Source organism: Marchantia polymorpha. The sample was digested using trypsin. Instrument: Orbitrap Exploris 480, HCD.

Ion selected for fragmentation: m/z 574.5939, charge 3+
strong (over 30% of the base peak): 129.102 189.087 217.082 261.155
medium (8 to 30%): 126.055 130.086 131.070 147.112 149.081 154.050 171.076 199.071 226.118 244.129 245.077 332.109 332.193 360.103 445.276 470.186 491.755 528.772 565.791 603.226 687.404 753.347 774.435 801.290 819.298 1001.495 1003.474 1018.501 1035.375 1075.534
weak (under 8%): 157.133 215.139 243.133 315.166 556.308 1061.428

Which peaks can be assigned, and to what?
y1+ = 147.11; y2+ = 261.16; y3+ = 332.19; y4+ = 445.28; y6+ = 687.40; y7+ = 774.44; y9+ = 1018.50; y13++ = 753.35; b2+ = 217.08; b3+ = 332.11; b7+ = 819.30; b9+ = 1035.38; y1-H2O+ = 129.10; y1-NH3+ = 130.09; y2-NH3+ = 244.13; y3-NH3+ = 315.17; y5-H2O+ = 556.31; b2-H2O+ = 199.07; b7-H2O+ = 801.29; a2+ = 189.09; int LE-CO = 215.14; int LE = 243.13; int ED = 245.08; int DED = 360.10

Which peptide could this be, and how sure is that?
{"SEDEDKDESLELANK": "99%"}

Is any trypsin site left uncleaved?
Count: 1. Location: after K6.

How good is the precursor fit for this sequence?
Since the calculated m/z is 574.5952, the error works out to -2.3 ppm.

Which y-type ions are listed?
y1, y2, y3, y4, y6, y7, y9 and y13.

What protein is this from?
Ubiquinol oxidase (AXG93_2550s1220, A0A176VLI5), residues 88 to 102.